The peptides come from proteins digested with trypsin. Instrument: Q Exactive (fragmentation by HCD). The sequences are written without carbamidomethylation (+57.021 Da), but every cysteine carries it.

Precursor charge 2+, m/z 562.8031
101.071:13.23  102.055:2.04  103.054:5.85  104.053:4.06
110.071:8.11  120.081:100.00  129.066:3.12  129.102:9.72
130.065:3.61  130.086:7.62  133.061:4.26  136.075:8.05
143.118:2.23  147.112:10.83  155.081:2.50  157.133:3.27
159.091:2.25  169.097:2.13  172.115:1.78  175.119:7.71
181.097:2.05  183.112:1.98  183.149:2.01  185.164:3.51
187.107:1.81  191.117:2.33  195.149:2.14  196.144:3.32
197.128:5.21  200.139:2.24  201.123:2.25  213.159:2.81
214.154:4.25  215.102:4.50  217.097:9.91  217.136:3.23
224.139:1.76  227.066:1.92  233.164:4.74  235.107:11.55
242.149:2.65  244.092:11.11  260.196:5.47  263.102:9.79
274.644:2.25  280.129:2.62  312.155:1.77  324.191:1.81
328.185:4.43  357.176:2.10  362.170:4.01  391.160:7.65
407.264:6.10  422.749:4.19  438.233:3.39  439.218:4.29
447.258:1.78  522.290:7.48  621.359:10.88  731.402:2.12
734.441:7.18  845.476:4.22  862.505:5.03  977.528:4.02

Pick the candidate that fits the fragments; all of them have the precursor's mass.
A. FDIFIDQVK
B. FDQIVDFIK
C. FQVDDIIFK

Answer: B
The b and y ions that match come to 4 for A, 10 for B and 3 for C.

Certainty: 0.99
Matched peaks: 120.08 is immonium F, 101.07 is immonium Q, 235.11 is a2, 244.09 is DQ internal, 621.36 is y5, 147.11 is y1, 263.10 is b2, 129.10 is y1-H2O, 391.16 is b3, 130.09 is y1-NH3, 522.29 is y4, 734.44 is y6, 407.26 is y3, 260.20 is y2, 862.51 is y7, 215.10 is VD internal, 328.19 is IVD internal, 214.15 is QI-CO internal, 845.48 is y7-NH3, 422.75 is y7-H2O++, 977.53 is y8, 362.17 is VDF internal, 185.16 is IV-CO internal, 213.16 is IV internal, 242.15 is QI internal, 357.18 is DQI internal, 187.11 is VD-CO internal